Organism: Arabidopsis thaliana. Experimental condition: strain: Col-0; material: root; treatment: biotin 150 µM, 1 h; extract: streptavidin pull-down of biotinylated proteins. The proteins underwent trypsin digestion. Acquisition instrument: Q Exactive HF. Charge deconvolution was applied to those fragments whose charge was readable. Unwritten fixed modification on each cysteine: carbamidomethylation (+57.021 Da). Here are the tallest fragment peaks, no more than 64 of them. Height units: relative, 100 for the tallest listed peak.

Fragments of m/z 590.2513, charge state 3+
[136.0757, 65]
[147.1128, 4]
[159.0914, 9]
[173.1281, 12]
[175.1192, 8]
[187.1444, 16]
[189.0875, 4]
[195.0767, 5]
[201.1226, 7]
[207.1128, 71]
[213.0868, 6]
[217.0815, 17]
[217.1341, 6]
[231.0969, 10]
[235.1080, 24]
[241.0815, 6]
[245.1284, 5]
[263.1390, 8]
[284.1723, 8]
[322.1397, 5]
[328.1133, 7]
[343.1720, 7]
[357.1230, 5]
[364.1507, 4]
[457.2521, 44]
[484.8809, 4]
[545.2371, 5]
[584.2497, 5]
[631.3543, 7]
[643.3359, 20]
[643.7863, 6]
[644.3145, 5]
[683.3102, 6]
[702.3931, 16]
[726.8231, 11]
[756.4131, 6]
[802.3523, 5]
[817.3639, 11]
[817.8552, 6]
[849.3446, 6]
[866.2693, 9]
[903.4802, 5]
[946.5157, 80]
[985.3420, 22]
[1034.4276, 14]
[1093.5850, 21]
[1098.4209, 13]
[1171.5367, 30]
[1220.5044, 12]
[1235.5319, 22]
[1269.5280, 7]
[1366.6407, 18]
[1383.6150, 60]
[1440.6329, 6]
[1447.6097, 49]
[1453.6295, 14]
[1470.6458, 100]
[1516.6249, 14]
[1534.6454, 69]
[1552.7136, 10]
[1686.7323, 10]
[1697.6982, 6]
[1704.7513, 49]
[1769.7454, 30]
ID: AYSPDFM(+15.99)FIWPNAR with a calcium ion in place of two protons (+37.947 Da) (unlocalised) (prob. 0.90)
Ion assignments: 175.1192 is y1 +R; 457.2521 is y4 +PNA; 643.3359 is y5 +W; 756.4131 is y6 +I; 903.4802 is y7 +F; 1447.6097 is y11; 1534.6454 is y12 +S; 1697.6982 is y13 +Y; 235.1080 is b2 +AY; 322.1397 is b3 +S; 866.2693 is b7; 343.1720 is y3-NH3; 1383.6150 is y11-CH4SO; 1470.6458 is y12-CH4SO; 1516.6249 is y12-H2O; 207.1128 is a2; 584.2497 is precursor-H2O+++; 136.0757 is immonium Y; 159.0914 is immonium W